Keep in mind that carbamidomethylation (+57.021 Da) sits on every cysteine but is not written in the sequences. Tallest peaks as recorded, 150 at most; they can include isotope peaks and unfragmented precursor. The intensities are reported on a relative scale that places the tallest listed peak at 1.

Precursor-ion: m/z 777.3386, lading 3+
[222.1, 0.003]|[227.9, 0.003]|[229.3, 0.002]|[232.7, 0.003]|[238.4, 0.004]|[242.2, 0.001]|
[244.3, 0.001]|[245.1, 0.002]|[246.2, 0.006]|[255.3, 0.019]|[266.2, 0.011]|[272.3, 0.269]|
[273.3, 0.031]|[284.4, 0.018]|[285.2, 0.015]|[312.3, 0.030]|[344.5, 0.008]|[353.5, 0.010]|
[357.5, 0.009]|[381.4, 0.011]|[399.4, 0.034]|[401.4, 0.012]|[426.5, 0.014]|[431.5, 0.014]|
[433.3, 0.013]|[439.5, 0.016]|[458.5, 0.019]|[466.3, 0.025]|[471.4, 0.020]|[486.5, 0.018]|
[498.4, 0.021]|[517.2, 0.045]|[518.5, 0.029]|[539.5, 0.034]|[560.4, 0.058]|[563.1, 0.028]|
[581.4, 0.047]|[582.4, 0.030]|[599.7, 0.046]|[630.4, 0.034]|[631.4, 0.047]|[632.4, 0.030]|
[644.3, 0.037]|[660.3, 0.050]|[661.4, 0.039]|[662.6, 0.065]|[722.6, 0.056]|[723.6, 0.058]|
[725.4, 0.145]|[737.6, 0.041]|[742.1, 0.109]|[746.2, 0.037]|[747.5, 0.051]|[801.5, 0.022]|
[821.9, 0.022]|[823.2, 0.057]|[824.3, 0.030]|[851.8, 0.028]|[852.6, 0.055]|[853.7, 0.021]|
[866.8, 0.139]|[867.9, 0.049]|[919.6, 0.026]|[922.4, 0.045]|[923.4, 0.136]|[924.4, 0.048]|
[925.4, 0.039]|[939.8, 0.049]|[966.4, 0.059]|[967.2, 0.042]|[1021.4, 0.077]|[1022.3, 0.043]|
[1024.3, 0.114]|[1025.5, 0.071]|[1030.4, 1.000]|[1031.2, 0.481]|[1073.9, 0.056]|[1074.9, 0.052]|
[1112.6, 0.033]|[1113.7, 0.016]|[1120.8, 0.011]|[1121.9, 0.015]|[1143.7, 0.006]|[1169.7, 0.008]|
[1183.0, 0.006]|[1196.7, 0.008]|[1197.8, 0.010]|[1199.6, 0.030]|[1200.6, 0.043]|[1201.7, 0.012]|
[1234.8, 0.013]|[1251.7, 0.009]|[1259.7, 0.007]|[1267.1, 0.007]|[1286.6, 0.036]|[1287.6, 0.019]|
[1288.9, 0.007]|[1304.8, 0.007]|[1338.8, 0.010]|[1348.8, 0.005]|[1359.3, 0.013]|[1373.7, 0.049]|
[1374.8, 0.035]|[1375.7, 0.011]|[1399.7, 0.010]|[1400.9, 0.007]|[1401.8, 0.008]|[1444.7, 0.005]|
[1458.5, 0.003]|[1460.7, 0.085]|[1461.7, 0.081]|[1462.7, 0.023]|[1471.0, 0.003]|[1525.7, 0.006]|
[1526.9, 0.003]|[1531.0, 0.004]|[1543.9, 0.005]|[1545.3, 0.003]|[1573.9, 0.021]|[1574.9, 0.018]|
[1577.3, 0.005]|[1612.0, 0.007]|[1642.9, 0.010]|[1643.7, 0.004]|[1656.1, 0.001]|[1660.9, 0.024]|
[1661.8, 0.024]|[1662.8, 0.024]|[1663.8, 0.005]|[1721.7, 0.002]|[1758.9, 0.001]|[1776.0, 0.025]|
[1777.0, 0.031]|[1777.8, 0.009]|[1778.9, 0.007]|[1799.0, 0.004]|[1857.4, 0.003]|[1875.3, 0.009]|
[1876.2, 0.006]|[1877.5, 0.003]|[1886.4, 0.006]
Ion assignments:
272.3: y2
466.3: y8++
866.8: y16++
966.4: y18++
1024.3: y19++
1030.4: b20++
581.4: b6-H2O
Call: SPVDSLSSSSSSYDGSDREDPR (0.90)
Modifications: none | Elemental formula: C92H144N28O43 | Backbone bonds with an ion: 5 of 21 | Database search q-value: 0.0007 | From protein: Myocyte-specific enhancer factor 2A (MEF2A, Q02078) | Residues: 453-474 | Order not shown by the fragments: S1-V3, S5-L6, S7-D14, G15-D20, P21-R22

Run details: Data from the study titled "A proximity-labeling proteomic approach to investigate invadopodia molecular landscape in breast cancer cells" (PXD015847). The sample derives from Homo sapiens. Sample conditions: strain: MDA-MB-231; material: cells; extract: avidin pulldown of biotinylated proteins. Enzyme: trypsin. Note that the instrument was LTQ Orbitrap Velos. Expect fragment mass errors of up to 0.5 m/z.